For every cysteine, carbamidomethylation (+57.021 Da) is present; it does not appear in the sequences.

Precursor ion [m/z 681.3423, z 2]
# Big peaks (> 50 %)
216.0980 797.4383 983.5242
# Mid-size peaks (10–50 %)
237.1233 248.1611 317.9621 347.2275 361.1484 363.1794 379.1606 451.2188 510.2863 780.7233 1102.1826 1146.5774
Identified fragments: y2 (248.1611); y3 (347.2275); y4 (510.2863); y7 (797.4383); y8 (983.5242); y9 (1146.5774); b2 (216.0980); b3 (379.1606); b3-H2O (361.1484); internal SSLY (451.2188)
Rank 1: NTYWSSLYVTK (0.99)
Modified residues: none
Molecular formula: C64H92N14O19
Mass error: +2.7 ppm
Share of listed intensity explained: 81%
Bond coverage: 6 of 10
Order not shown by the fragments: N1-T2, S5-L7, T10-K11

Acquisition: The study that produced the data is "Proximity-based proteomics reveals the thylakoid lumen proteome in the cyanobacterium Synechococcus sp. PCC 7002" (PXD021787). Species listed for the study: Synechococcus sp. and Picosynechococcus sp. PCC 7002. Recorded for this sample: strain: PCC 7002; material: cells; medium: A+ medium, 37 °C, continuous light; treatment: biotin-phenol 2.5 mM 30 min then H2O2 10 mM 1 min (APEX2 labelling); extract: streptavidin enrichment of biotinylated proteins, on-bead trypsin digest. Proteins were digested with trypsin. Instrument for these spectra: Q Exactive HF-X. The software merged each recognised isotope cluster into one peak at charge 1.